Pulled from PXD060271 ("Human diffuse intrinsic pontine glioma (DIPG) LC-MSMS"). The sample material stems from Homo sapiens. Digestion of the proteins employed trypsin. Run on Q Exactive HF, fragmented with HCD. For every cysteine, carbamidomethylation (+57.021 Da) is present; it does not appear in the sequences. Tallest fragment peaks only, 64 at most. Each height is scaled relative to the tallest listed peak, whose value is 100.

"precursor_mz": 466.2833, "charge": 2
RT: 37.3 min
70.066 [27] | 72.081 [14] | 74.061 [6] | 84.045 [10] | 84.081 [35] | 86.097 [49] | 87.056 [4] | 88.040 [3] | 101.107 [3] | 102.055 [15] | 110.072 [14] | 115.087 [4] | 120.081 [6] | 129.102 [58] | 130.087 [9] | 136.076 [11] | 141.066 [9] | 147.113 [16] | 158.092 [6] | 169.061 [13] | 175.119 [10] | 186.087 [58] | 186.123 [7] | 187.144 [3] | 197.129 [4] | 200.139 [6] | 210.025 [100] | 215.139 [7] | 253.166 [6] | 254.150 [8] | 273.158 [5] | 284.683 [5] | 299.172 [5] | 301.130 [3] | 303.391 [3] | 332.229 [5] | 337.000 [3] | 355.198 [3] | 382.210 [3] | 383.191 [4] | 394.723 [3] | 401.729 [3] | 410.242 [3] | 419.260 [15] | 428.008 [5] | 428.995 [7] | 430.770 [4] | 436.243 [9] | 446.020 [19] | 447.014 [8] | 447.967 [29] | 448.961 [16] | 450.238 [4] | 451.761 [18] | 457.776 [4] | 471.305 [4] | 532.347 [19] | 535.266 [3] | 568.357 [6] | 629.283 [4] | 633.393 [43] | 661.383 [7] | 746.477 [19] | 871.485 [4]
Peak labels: 147.113 y1, 332.229 y3, 419.260 y4, 532.347 y5, 633.393 y6, 746.477 y7, 186.087 b2, 299.172 b3, 129.102 y1-18, 130.087 y1-17, 169.061 b2-17, 382.210 b4-18, 383.191 b4-17, 158.092 a2, 273.158 internal SGK, 74.061 imm(T), 84.081 imm(K-17), 86.097 imm(L/I), 87.056 imm(N), 101.107 imm(K)
ID: ANITLSGKK [secure]
Modifications: none | Chemical formula: C40H74N12O13 | Calculated mass: 930.5498 Da | Error: +2.4 ppm | Explained intensity: 46% | Organism: Homo sapiens